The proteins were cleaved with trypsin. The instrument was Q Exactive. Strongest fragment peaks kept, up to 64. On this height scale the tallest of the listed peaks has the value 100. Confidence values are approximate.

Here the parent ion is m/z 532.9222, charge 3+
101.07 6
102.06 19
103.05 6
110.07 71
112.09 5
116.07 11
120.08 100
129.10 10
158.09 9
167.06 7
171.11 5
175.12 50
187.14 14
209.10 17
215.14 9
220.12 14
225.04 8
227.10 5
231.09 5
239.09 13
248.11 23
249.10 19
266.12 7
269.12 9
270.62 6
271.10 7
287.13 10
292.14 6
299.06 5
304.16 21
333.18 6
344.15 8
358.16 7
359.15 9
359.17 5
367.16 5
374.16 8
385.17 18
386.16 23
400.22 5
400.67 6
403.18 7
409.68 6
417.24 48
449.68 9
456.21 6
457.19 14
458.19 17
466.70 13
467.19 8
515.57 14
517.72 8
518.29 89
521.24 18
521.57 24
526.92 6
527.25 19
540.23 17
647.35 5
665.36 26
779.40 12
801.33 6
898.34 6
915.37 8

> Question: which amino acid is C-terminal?
R, arginine.

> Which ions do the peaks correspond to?
175.12 y_1 +R, 304.16 y_2 +E, 417.24 y_3 +L, 518.29 y_4 +T, 665.36 y_5 +F, 333.18 y_5^2+, 779.40 y_6 +N, 266.12 b_2 +QH, 403.18 b_3 +H, 409.68 b_7^2+, 466.70 b_8^2+ +N, 540.23 b_9^2+ +F, 158.09 y_1-17, 287.13 y_2-17, 400.22 y_3-17, 647.35 y_5-18, 248.11 b_2-18, 249.10 b_2-17, 385.17 b_3-18, 386.16 b_3-17, 456.21 b_4-18, 457.19 b_4-17, 344.15 b_6-17^2+, 801.33 b_7-17, 400.67 b_7-18^2+, 915.37 b_8-17, 458.19 b_8-17^2+, 101.07 a_1, 526.92 parent-18^3+, 527.25 parent-17^3+, 187.14 int(TL-28), 209.10 int(HA), 215.14 int(TL), 102.06 E immonium, 110.07 H immonium, 112.09 R-17 immonium, 120.08 F immonium

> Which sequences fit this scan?
QHHATENNFTLER, 99%

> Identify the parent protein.
LIM zinc-binding domain-containing protein (A0A8L7TGA5), residues 173 to 185 (shared; other genes: 2).

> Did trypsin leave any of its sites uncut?
Count: 0.

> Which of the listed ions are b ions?
b2, b3, b7, b8 and b9.